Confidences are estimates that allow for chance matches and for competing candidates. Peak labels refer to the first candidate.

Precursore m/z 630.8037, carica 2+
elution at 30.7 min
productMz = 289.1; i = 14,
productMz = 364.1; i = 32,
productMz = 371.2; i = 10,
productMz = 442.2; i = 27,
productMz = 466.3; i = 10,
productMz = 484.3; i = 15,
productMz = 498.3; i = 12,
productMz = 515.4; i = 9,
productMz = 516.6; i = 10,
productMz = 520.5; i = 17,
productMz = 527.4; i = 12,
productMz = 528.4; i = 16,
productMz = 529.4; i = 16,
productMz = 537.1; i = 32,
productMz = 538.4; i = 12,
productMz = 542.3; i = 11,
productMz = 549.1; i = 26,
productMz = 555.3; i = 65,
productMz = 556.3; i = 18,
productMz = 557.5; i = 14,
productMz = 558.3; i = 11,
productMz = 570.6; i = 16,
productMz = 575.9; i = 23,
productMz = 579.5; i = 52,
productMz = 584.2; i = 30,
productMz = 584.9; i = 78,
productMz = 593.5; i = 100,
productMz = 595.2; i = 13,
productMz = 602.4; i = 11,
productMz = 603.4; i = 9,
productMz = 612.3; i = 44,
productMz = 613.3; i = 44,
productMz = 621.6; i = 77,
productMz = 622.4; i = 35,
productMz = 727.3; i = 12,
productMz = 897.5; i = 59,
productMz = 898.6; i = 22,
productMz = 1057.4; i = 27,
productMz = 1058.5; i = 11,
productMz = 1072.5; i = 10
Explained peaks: y4 (364.1) | b4 (498.3) | b6 (727.3) | b8 (897.5) | b9 (1057.4) | b11++ (593.5) | b5-H2O (595.2) | p-H2O++ (621.6) | b8 isotope (898.6) | b9 isotope (1058.5)
Match: LDLRDNGLC[Carbamidomethyl]GAG
Estimated confidence: 99%
Could also be: -
PTMs: carbamidomethylation on C9
Molecular formula: C50H85N17O19S
Share of listed intensity explained: 34%
Backbone bonds with an ion: 5 of 11
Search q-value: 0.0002
Peptide ends: one end was not made by the enzyme

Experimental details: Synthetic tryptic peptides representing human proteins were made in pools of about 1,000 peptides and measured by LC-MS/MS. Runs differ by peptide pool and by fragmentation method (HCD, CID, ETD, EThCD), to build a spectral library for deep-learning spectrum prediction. The sample: run type: standard; material: synthetic tryptic peptide pool. Setup: Orbitrap Fusion ETD, CID. The fragment scans are low resolution (about ±0.5 m/z). Origin: chemical peptide synthesis.